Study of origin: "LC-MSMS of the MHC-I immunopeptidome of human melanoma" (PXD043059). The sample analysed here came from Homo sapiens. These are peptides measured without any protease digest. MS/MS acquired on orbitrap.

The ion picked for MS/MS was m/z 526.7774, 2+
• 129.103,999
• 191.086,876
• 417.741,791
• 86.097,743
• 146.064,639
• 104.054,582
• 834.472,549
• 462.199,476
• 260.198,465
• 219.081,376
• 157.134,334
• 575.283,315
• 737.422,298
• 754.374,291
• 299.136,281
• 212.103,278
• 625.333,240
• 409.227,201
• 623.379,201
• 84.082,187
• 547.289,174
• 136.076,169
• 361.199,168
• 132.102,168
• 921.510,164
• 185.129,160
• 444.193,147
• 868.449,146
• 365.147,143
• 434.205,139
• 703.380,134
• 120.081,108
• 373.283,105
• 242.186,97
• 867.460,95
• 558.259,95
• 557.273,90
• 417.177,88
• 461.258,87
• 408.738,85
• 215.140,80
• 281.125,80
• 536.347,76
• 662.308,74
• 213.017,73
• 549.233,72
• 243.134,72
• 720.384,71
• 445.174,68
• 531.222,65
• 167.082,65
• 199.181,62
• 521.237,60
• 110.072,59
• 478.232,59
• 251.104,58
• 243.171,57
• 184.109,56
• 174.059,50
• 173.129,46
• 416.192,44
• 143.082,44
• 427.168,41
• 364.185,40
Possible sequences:
#1 MSPNSYIKL [0.99]
Molecular formula: C47H77N11O14S; Monoisotopic mass: 1051.5372 Da; Mass error: +2.9 ppm; Intensity explained: 62%; Protein's organism: Homo sapiens; Measured neutral mass: 1051.540 Da
Peak identities: {"84.082": "immonium K-NH3", "86.097": "immonium L/I", "104.054": "immonium M", "132.102": "y1+", "136.076": "immonium Y", "184.109": "internal PN-CO", "191.086": "a2+", "212.103": "internal PN", "219.081": "b2+", "242.186": "y2-H2O+", "243.171": "y2-NH3+", "251.104": "internal SY", "260.198": "y2+", "281.125": "internal SPN-H2O", "299.136": "internal SPN", "365.147": "internal NSY", "373.283": "y3+", "408.738": "y7-H2O++", "409.227": "y7-NH3++", "417.741": "y7++", "461.258": "y8++", "462.199": "internal PNSY", "478.232": "internal NSYI", "536.347": "y4+", "575.283": "internal PNSYI", "623.379": "y5+", "703.380": "internal PNSYIK", "737.422": "y6+", "834.472": "y7+", "921.510": "y8+"}